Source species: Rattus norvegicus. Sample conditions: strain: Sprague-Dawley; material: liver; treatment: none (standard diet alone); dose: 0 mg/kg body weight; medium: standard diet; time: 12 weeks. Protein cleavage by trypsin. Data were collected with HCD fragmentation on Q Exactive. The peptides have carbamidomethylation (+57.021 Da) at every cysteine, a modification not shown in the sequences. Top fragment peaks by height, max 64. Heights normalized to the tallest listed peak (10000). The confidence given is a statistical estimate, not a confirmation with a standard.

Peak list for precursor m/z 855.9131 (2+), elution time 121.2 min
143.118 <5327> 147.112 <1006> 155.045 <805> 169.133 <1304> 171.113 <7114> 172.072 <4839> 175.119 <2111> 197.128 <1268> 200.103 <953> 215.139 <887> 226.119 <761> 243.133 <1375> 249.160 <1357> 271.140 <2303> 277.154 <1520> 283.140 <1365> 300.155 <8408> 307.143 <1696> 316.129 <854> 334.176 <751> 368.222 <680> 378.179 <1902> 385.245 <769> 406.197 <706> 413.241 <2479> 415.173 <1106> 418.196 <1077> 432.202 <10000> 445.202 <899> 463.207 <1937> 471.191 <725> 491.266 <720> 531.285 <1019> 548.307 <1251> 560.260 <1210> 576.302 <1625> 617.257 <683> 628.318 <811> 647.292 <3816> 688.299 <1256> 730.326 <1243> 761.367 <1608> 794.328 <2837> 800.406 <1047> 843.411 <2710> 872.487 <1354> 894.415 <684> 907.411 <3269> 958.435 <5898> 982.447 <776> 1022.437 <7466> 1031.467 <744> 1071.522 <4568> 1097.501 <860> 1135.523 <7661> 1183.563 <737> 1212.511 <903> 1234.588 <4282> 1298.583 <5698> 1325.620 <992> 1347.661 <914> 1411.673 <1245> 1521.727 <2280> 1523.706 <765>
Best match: GLELYLDLM[Oxidation]SQPCR
Chance of being right: 0.99
Modified residues: oxidation on M9
Formula: C73H119N19O24S2
Monoisotopic mass: 1709.8117 Da
Matched intensity: 71%
Neutral mass: 1709.812 Da
Annotated peaks:
143.118 <5327>[a2] 147.112 <1006>[none] 155.045 <805>[none] 169.133 <1304>[none] 171.113 <7114>[b2] 172.072 <4839>[none] 175.119 <2111>[y1] 197.128 <1268>[none] 200.103 <953>[none] 215.139 <887>[int. LE-CO] 226.119 <761>[int. QP] 243.133 <1375>[int. LE] 249.160 <1357>[int. LY-CO] 271.140 <2303>[none] 277.154 <1520>[int. LY] 283.140 <1365>[none] 300.155 <8408>[b3] 307.143 <1696>[none] 316.129 <854>[none] 334.176 <751>[none] 368.222 <680>[none] 378.179 <1902>[none] 385.245 <769>[a4] 406.197 <706>[int. ELY] 413.241 <2479>[b4] 415.173 <1106>[y3-NH3] 418.196 <1077>[none] 432.202 <10000>[y3] 445.202 <899>[y7-H2O++] 463.207 <1937>[none] 471.191 <725>[none] 491.266 <720>[none] 531.285 <1019>[none] 548.307 <1251>[a5] 560.260 <1210>[y4] 576.302 <1625>[b5] 617.257 <683>[none] 628.318 <811>[none] 647.292 <3816>[y5] 688.299 <1256>[none] 730.326 <1243>[y6-CH4SO] 761.367 <1608>[none] 794.328 <2837>[y6] 800.406 <1047>[none] 843.411 <2710>[y7-CH4SO] 872.487 <1354>[none] 894.415 <684>[none] 907.411 <3269>[y7] 958.435 <5898>[y8-CH4SO] 982.447 <776>[none] 1022.437 <7466>[y8] 1031.467 <744>[none] 1071.522 <4568>[y9-CH4SO] 1097.501 <860>[none] 1135.523 <7661>[y9] 1183.563 <737>[none] 1212.511 <903>[none] 1234.588 <4282>[y10-CH4SO] 1298.583 <5698>[y10] 1325.620 <992>[none] 1347.661 <914>[none] 1411.673 <1245>[y11] 1521.727 <2280>[none] 1523.706 <765>[none]